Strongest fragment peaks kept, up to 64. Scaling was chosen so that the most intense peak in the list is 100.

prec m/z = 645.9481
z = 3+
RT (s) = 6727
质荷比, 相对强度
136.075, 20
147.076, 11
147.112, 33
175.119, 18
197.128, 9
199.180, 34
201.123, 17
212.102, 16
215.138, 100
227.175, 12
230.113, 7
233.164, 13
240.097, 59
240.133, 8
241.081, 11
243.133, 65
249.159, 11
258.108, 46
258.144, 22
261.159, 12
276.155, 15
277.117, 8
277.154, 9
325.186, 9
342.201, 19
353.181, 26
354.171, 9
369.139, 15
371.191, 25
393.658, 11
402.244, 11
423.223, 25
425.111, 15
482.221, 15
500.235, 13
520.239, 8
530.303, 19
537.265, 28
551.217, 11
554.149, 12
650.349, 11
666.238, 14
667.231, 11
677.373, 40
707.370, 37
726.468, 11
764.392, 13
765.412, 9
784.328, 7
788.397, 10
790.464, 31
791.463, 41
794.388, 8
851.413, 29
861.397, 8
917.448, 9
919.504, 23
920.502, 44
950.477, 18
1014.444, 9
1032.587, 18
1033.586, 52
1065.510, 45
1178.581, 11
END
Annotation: y1 (147.112), y2 (276.155), y3 (423.223), y4 (537.265), y5 (650.349), y6 (707.370), b2 (243.133), b3 (371.191), y2-H2O (258.144), y4-NH3 (520.239), b3-H2O (353.181), a2 (215.138)
Leading candidate: LEQELFSGGNTGINFEK with an iron(III) ion in place of three protons (+52.911 Da); the site is not settled - fairly high, 90%

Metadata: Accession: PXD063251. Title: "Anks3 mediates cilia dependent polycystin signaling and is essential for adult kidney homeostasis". The sample analysed here came from Mus musculus. Recorded for this sample: strain: Pkd1 flox/flox; Pax8rtTA; TetOCre; material: primary kidney cell culture; extract: anti-Anks3 immunoprecipitate, 75 kDa gel band. Peptides were generated by digestion with trypsin. Instrument | Q Exactive Plus.